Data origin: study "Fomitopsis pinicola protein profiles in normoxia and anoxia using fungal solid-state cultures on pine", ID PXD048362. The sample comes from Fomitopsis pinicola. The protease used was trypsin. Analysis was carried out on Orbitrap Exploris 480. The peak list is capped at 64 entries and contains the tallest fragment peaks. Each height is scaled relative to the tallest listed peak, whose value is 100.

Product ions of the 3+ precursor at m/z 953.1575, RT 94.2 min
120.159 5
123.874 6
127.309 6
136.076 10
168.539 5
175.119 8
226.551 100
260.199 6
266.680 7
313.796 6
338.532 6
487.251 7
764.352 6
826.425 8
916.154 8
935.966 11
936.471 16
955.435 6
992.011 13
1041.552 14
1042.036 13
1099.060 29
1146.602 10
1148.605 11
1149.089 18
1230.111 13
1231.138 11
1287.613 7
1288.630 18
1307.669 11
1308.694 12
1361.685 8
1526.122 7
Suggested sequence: LGLDYVDVLFAHRPDSSVPMEEIVR - 90%
Modified residues: none | Precursor mass error: +0.9 ppm | Bonds covered: 9 of 24 | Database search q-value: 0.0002 | Source protein: NADP-dependent oxidoreductase domain-containing protein (FOMPIDRAFT_1021762, S8G2E3) | Observed mass: 2856.451 Da | Stretches of unproven order: L1-L3, D7-V8, L9-A11, H12-D15, S16-P19, M20-V24
Labelled peaks: {"imm. Y": 136.076, "y1": 175.119, "y14^2": 826.425, "y17^2": 992.011, "b19^2": 1041.552, "y19^2": 1099.060, "y10": 1146.602, "y20^2": 1148.605, "y21^2": 1230.111, "y22^2": 1287.613}